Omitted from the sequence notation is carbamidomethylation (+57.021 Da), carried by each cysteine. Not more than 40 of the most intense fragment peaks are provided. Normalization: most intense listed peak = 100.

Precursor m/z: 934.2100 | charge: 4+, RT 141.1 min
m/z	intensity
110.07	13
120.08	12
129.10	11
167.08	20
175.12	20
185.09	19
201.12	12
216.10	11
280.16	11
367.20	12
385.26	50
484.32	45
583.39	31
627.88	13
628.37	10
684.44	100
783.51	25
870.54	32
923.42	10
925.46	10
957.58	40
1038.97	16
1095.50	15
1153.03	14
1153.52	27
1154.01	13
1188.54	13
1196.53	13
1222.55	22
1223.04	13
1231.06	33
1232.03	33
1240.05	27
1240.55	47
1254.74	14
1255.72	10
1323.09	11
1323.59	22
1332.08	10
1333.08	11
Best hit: NTAAEEHVAQGDATLEHSTNLDSSPSLSSVTVVPLR with an M+1 precursor 0.90
Formula: C156H254N46O60; Matched intensity: 79%; Protein: Biorientation of chromosomes in cell division protein 1-like 1 (BOD1L1, Q8NFC6); Precursor neutral mass: 3732.811 Da (M+1 peak)
Ions assigned: immonium H (110.07) | int SP-H2O (167.08) | y1 (175.12) | int SP (185.09) | int SL (201.12) | b2 (216.10) | y3 (385.26) | y4 (484.32) | y5 (583.39) | y12++ (627.88) | y6 (684.44) | y7 (783.51) | y8 (870.54) | b9 (923.42) | y9 (957.58) | b20++ (1038.97) | b21++ (1095.50) | b22++ (1153.03) | b22++ M+1 (1153.52) | b23++ (1196.53) | b24-H2O++ (1231.06) | b24++ (1240.05) | b24++ M+1 (1240.55) | y12 (1254.74) | b26-H2O++ (1323.09) | b26-NH3++ (1323.59) | b26++ (1332.08)

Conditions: The sample derives from Homo sapiens. Recorded for this sample: material: formalin-fixed paraffin-embedded tumor tissue; clinical group: diffuse large B-cell lymphoma; mixed: patient tumor and super-SILAC cell line standard; extract: tryptic peptides, strong anion exchange fractionation. Digestion was done with trypsin. Fragmentation = HCD.